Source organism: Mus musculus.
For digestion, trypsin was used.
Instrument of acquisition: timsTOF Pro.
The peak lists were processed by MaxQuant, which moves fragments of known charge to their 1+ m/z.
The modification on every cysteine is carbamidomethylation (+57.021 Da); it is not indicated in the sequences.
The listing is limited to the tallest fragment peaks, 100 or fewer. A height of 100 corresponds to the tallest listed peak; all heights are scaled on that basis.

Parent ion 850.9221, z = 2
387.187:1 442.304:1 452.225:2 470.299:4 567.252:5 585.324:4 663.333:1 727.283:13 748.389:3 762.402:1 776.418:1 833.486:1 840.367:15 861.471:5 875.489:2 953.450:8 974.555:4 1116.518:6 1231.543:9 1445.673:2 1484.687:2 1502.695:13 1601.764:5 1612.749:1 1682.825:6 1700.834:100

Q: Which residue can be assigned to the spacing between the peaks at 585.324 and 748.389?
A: Spacing 163.065 -> tyrosine (Y), residue mass 163.063.

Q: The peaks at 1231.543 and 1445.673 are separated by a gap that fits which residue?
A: The step is 214.130; lysine (K) with hydroxyisobutyrylation has residue mass 214.132 and matches it.

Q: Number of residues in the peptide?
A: Number of residues: 13.

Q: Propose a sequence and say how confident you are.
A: VVGK(hib)DYLLCDYNR (90%)

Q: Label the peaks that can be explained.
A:
387.187  internal GK(hib)D
442.304  a4
452.225  y3
470.299  b4
567.252  y4
585.324  b5
727.283  y5
748.389  b6
840.367  y6
861.471  b7
953.450  y7
974.555  b8
1116.518  y8
1231.543  y9
1445.673  y10
1484.687  y11-H2O
1502.695  y11
1601.764  y12
1700.834  prec